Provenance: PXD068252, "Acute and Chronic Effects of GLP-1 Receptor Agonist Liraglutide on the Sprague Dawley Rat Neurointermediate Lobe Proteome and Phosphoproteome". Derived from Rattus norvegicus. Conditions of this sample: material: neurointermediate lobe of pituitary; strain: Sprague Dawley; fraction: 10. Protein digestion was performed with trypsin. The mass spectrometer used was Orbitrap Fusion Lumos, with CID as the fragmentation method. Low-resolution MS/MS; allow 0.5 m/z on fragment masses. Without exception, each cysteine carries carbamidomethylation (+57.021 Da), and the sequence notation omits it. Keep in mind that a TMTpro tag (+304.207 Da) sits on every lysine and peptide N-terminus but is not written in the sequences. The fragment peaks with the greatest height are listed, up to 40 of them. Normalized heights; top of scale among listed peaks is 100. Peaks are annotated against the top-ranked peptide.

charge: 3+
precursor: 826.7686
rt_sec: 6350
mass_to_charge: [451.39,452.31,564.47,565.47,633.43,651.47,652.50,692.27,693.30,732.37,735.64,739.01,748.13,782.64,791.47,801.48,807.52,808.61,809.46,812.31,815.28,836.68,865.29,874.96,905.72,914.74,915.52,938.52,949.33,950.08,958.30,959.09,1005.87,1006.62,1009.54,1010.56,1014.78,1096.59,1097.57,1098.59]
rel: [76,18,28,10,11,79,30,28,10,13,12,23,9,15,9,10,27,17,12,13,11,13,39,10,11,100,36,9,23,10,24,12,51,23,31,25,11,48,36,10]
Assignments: 451.39 y1; 564.47 y2; 651.47 y3; 735.64 y11^2+; 938.52 b6; 1009.54 b7; 1096.59 b8; 865.29 b14^2+; 914.74 b15^2+; 1014.78 b17^2+; 633.43 y3-18; 807.52 y5 or b5; 836.68 y13^2+ or b13^2+; 958.30 b16^2+ or y15-18^2+; 452.31 y1 isotope; 565.47 y2 isotope; 652.50 y3 isotope; 1097.57 b8 isotope
Peptide: GPSFNMASPESDFGVSLK
Confidence: very high
Mods: only the fixed ones
Theoretical neutral mass: 2477.2758 Da
Error: +3.3 ppm
Share of listed intensity explained: 61%
Protein: AHNAK nucleoprotein (Ahnak, A0ABK0LFP9)
Position in protein: 5340-5357
Species: Rattus norvegicus